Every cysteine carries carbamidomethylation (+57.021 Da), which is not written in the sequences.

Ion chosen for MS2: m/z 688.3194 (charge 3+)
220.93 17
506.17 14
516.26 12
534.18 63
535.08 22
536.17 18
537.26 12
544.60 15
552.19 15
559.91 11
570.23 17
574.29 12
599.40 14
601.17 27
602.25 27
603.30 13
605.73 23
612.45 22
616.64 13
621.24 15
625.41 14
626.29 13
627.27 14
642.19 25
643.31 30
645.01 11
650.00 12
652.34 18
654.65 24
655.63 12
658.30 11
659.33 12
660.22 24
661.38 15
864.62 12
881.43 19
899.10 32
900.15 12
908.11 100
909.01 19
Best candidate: TFSSLDHSTPTNTHFNEK
Est. probability: 90%
Runners-up: none in contention
PTMs: none; Formula: C89H131N25O32; Monoisotopic mass: 2061.9392 Da; Error: -1.4 ppm; Bond coverage: 4 of 17; Protein: Mitochondrial processing peptidase (TCDM_08441, V5BGV2); Location: 200-217; Species: Trypanosoma cruzi
Assignments: 544.60 y9++, 864.62 y15++, 908.11 y16++, 645.01 b12++, 899.10 y16-H2O++

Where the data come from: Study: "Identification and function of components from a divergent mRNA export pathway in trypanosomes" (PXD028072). Organism(s): Trypanosoma cruzi Dm28c. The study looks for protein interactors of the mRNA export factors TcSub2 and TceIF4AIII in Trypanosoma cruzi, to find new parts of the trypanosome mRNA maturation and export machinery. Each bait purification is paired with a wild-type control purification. The sample: strain: Dm28c; genotype: wild type. Enzyme: trypsin. Mass spectrometer: LTQ Orbitrap XL ETD. MS2 resolution: low (0.5 m/z tolerance).